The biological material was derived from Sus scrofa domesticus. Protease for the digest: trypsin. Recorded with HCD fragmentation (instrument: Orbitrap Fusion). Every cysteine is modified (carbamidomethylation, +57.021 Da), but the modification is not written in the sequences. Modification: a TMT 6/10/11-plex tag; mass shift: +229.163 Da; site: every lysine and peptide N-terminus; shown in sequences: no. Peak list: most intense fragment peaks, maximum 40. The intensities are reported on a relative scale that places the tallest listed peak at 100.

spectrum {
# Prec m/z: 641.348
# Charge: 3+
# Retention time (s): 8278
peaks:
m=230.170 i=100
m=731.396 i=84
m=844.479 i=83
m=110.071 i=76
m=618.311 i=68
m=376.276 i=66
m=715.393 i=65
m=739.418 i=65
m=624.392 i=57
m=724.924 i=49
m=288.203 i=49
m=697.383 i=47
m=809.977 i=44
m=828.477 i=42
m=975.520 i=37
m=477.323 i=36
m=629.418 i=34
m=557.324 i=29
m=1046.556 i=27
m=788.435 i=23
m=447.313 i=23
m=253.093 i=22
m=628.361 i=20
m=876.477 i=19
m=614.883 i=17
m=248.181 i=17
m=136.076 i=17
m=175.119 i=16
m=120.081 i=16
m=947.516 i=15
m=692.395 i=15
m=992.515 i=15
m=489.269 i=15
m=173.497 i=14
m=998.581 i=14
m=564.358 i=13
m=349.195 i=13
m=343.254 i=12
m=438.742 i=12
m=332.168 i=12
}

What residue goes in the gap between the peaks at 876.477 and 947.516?
The separation is 71.039, consistent with alanine (A) at residue mass 71.037.

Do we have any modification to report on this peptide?
No modifications to list.

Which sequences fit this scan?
{"MQELLMAHDFTK": "very strong"}

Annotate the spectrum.
376.276  y1
477.323  y2
624.392  y3
739.418  y4
876.477  y5
438.742  y5(2+)
947.516  y6
489.269  b2
618.311  b3
731.396  b4
844.479  b5
975.520  b6
1046.556  b7
253.093  int(HD)
110.071  imm(H)
120.081  imm(F)
230.170  intact tag
Another precursor seems to contribute: VNNASLIGLGYTQTLRPGVK (4+), giving b3 557.324, b4 628.361, y4 629.418, b5 715.393, b6 828.477, b8 998.581